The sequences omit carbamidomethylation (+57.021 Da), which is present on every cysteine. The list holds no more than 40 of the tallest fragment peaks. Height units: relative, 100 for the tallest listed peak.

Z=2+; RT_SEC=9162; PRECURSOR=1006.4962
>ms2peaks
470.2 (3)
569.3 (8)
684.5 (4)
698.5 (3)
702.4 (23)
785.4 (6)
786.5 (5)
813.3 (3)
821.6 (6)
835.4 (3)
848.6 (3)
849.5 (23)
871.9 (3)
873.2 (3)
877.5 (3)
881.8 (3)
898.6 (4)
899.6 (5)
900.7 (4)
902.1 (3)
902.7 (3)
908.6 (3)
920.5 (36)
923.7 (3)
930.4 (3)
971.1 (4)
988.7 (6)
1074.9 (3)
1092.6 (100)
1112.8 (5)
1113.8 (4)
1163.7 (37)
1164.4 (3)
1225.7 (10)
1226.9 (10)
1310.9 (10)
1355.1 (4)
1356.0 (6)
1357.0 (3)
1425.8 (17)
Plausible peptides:
1. [Delta:H(2)C(2)]-VAFGSVDFAPCADFELLK, probability 40%
Identified fragments: 1092.6 -> y9; 1163.7 -> y10; 920.5 -> b9; 702.4 -> b7; 849.5 -> b8; 1425.8 -> y12; 1310.9 -> y11; 569.3 -> b6-H2O; 821.6 -> a8; 684.5 -> b7-H2O; 908.6 -> y16++; 470.2 -> b5-H2O

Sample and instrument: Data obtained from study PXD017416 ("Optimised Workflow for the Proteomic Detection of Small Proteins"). The sample was prepared from Bacillus subtilis subsp. subtilis str. 168. Recorded for this sample: strain: 168 trp+; material: cells; extract: trypsin digest; method: LTQ Orbitrap Elite, CID. The enzyme used for digestion was trypsin. Note that fragmentation was by CID. The fragment scans are low resolution (about ±0.5 m/z).